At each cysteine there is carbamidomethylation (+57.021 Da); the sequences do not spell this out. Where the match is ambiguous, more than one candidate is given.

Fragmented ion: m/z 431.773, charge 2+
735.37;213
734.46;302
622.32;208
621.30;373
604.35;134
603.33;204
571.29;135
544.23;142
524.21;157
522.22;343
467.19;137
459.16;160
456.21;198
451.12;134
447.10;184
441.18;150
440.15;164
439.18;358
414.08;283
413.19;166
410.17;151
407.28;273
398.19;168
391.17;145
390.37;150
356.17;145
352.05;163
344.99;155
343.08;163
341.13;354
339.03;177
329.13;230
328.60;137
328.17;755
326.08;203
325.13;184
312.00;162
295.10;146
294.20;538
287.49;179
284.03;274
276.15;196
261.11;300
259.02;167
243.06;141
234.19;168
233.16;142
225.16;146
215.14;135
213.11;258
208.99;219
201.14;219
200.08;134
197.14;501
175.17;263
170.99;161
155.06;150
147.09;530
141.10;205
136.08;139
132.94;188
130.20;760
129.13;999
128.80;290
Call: KIVDLFK - about even; KIVDIFK - about even
The I/L forms fit the peaks equally well.
Neutral mass: 861.531 Da
Fragment annotation for the first candidate: {"147.09": "y1", "294.20": "y2", "407.28": "y3", "522.22": "y4", "621.30": "y5", "734.46": "y6", "341.13": "b3", "456.21": "b4", "129.13": "y1-H2O", "276.15": "y2-H2O", "603.33": "y5-H2O", "225.16": "b2-NH3"}

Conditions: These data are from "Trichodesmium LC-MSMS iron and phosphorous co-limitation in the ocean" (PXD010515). The biological material was derived from Trichodesmium erythraeum IMS101. Conditions of this sample: strain: IMS101. Enzyme: trypsin. MS used: Orbitrap Fusion. Fragments were measured at unit resolution, so match them within 0.5 m/z.